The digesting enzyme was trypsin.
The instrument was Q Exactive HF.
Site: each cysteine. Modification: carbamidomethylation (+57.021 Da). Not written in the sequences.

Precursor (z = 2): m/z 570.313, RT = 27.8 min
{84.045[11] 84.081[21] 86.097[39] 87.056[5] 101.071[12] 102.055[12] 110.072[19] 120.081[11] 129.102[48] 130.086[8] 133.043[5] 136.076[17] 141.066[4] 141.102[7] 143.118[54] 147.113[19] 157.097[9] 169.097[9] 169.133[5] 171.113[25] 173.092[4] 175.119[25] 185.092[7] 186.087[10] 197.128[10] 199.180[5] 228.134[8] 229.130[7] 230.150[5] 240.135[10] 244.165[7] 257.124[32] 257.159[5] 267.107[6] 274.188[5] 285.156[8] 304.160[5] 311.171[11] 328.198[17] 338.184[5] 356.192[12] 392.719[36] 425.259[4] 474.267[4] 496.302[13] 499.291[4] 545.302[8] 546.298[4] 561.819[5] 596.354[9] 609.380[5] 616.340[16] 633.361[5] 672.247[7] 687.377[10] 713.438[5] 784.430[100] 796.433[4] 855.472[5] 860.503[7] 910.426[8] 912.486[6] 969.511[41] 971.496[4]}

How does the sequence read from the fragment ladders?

Precursor: m/z 570.313; charge: 2+; neutral mass: 1138.611 Da.

y series from the C-terminal end, starting value H2O + H+ (19.018):
y1 175.119: +156.101 = R
y2 304.160: +129.041 = E
y4 474.267: +170.107 = a mass that would fit A + V, or G + L/I
y5 545.302: +71.035 = A
y6 616.340: +71.038 = A
y7 687.377: +71.037 = A
y8 784.430: +97.053 = P
y9 855.472: +71.042 = A
y10 912.486: +57.014 = G
y11 969.511: +57.025 = G
Interval from the last y ion to the full peptide (MH+): 170.11 = a mass that would fit A + V, or G + L/I

b series, read from the N-terminus, beginning at a proton (1.007):
b2 171.113: +170.106 = a mass that would fit A + V, or G + L/I
b3 228.134: +57.021 = G
b4 285.156: +57.022 = G
b5 356.192: +71.036 = A

Sequence with mass gaps: (170.106 Da)GGAPAAA(170.107 Da)ER.

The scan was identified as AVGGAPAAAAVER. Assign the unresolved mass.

AV accounts for the 170.106 gap (calc. 170.106).
AV accounts for the 170.107 gap (calc. 170.106).
Total: 1138.609 Da calculated, 1138.611 Da from the precursor.

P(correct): 99%
Interpreted peaks: 784.43 y8 | 143.12 a2 | 129.10 internal VG-CO | 969.51 y11 | 392.72 y8++ | 175.12 y1 | 171.11 b2 | 328.20 a5 | 616.34 y6 | 356.19 b5 | 102.06 imm E | 84.05 imm E-H2O | 311.17 internal APAA | 240.14 internal APA | 687.38 y7 | 186.09 internal GGA | 169.10 internal AP | 157.10 internal VG | 228.13 b3 | 545.30 y5 | 285.16 b4 | 141.10 internal AP-CO | 912.49 y10 | 257.16 a4 | 855.47 y9 | 304.16 y2 | 338.18 b5-H2O | 474.27 y4